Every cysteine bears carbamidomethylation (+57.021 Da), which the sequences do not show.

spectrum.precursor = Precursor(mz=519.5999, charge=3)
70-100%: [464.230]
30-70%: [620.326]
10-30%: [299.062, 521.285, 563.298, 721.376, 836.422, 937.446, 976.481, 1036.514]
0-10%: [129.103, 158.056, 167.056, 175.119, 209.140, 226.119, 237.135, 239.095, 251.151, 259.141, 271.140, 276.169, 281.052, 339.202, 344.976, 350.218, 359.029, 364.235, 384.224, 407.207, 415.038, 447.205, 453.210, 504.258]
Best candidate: [Carbamyl]-NLLHVTDTGVGMTR [very likely]
Mods: carbamylation on the N-terminus | Monoisotopic mass: 1555.7777 Da | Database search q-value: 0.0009 | Taxon: Homo sapiens | Measured neutral mass: 1555.778 Da
Ions assigned: b1 158.056 | y1 175.119 | int HV-CO 209.140 | int HV 237.135 | int LH 251.151 | y2-NH3 259.141 | b2 271.140 | y2 276.169 | int LHV 350.218 | int LLH 364.235 | b3 384.224 | y3 407.207 | y4-NH3 447.205 | int HVTD 453.210 | y4 464.230 | b4-NH3 504.258 | b4 521.285 | y5 563.298 | y6 620.326 | y7 721.376 | b7 836.422 | y9 937.446 | b9-H2O 976.481 | y10 1036.514

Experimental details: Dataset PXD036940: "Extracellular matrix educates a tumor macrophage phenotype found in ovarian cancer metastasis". Biological source: Homo sapiens. Decellularized tissue sections; ECM enriched, solubilized in 8 M urea, reduced, alkylated, Lys-C and trypsin digested; label-free nanoUPLC-MS/MS (Orbitrap), Mascot search. Experimental condition: clinical group: ovarian cancer metastasis; extract: ECM enrichment, urea solubilization, trypsin digest. Digestion was done with trypsin. Data acquired on Q Exactive.